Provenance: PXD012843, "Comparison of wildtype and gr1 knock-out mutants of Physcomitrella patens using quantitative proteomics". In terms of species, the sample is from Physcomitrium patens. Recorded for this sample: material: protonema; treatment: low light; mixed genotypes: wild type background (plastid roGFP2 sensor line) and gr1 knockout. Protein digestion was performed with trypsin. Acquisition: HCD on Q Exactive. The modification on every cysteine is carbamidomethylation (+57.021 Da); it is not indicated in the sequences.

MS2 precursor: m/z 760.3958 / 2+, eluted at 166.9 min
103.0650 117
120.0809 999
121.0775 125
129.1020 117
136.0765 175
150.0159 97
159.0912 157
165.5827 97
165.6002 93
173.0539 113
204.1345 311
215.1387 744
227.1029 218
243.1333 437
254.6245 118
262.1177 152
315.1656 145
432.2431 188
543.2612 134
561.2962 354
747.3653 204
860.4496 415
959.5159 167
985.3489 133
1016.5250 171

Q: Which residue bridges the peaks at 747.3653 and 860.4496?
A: Gap of 113.0843 observed, consistent with residue mass 113.0841 for leucine or isoleucine (L/I).

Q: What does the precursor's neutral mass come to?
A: M = (m/z − 1.00728) × 2 = 1518.777 Da.

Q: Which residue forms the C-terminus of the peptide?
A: K, lysine.

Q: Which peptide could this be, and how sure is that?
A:
* ELFNGVLWEVEGK (high)

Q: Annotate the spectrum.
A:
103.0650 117 ?
120.0809 999 immonium F
121.0775 125 ?
129.1020 117 y1-18
136.0765 175 ?
150.0159 97 ?
159.0912 157 immonium W
165.5827 97 ?
165.6002 93 ?
173.0539 113 ?
204.1345 311 y2
215.1387 744 a2
227.1029 218 ?
243.1333 437 b2
254.6245 118 ?
262.1177 152 internal-FN
315.1656 145 y3-18
432.2431 188 y4
543.2612 134 b5-18
561.2962 354 y5
747.3653 204 y6
860.4496 415 y7
959.5159 167 b8
985.3489 133 ?
1016.5250 171 y9